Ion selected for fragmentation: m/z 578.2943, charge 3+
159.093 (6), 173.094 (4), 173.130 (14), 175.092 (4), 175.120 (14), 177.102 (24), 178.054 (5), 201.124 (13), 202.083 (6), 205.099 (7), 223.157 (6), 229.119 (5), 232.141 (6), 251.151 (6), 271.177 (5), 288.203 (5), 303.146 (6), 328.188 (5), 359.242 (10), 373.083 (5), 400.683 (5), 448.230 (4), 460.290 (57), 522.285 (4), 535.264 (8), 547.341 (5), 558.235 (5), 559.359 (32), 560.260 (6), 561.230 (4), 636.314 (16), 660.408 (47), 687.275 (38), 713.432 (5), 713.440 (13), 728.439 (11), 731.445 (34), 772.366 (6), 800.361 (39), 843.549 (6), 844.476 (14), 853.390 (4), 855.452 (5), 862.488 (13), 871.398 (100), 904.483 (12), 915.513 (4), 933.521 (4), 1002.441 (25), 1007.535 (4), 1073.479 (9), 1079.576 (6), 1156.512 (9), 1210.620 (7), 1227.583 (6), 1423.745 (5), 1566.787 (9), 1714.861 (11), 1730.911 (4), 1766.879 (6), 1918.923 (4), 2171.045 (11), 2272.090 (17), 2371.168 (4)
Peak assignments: y1 +R at 175.120 | y2 +L at 288.203 | y3 +A at 359.242 | y4 +T at 460.290 | y5 +V at 559.359 | y6 +T at 660.408 | y7 +A at 731.445 | y8 +M at 862.488 | y9 +A at 933.521 | b1 +[Carbamidomethyl]-F at 205.099 | b4 +SHE at 558.235 | b5 +E at 687.275 | b6 +I at 800.361 | b6++ at 400.683 | b7 +A at 871.398 | b8 +M at 1002.441 | b9 +A at 1073.479 | y2-NH3 at 271.177 | y7-H2O at 713.432 | y8-H2O at 844.476 | y9-H2O at 915.513 | y13-H2O at 1423.745 | b7-H2O at 853.390 | b10-H2O at 1156.512 | a1 at 177.102 | a6 at 772.366 | internal AT at 173.094 | internal TV-CO at 173.130 | internal TV at 201.124
First choice: [Carbamidomethyl]-FSHEEIAMATVTALR [more likely than not] / FSH[Carbamidomethyl]EEIAMATVTALR [less likely]
Same sequence; the site is what is uncertain.
Measured neutral mass: 1731.861 Da

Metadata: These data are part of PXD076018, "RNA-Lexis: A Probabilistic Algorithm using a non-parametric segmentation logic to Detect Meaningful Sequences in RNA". The sample was obtained from Homo sapiens. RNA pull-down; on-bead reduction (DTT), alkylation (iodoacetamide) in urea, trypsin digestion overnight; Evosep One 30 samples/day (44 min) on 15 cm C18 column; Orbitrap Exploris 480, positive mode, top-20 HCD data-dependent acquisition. The protein sample was treated with trypsin for digestion. Instrument for these spectra: Orbitrap Exploris 480. Note that fragments of known charge are reported as if singly charged.